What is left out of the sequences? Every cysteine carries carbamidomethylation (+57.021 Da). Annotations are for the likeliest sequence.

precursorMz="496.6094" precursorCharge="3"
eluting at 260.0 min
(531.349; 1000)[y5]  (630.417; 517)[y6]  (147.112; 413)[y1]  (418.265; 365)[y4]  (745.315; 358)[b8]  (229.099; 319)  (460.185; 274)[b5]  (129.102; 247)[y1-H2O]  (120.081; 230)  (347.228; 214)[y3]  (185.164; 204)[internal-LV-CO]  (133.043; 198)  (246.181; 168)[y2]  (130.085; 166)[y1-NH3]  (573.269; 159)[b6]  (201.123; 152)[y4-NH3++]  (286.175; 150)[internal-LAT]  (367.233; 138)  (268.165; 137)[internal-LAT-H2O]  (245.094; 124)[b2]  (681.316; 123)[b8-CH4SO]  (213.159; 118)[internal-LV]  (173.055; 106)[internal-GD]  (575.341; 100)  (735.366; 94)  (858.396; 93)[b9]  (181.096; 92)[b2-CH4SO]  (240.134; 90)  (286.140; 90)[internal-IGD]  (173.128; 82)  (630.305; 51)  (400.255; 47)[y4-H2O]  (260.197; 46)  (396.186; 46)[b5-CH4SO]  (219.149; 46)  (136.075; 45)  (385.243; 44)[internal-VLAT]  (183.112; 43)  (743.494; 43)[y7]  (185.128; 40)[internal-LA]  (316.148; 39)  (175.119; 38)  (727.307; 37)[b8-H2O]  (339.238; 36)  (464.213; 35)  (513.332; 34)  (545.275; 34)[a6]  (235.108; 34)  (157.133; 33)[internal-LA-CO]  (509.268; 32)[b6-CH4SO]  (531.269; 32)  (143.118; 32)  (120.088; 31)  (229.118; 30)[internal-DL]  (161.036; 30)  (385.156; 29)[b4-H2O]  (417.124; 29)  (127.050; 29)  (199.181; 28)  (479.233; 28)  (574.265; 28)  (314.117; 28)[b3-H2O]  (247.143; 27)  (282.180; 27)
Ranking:
#1 M(ox)PSAGIGDLVLATVK	high, 99%
Formula: C65H114N16O21S
Monoisotopic mass: 1486.8065 Da
Backbone bonds with an ion: 10 of 14
Source protein: Large ribosomal subunit protein uL14 (TRIADDRAFT_21629, B3RPL6)
Neutral mass: 1486.806 Da
Residues the ladder does not order: M1-P2, S3-G5, G7-D8

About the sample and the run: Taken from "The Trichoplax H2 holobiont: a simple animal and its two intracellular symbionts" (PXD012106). This one is from Trichoplax sp. H2. Sample details: material: whole animals. Protease: trypsin. The fragmentation method was HCD, and the measurements were made on Q Exactive.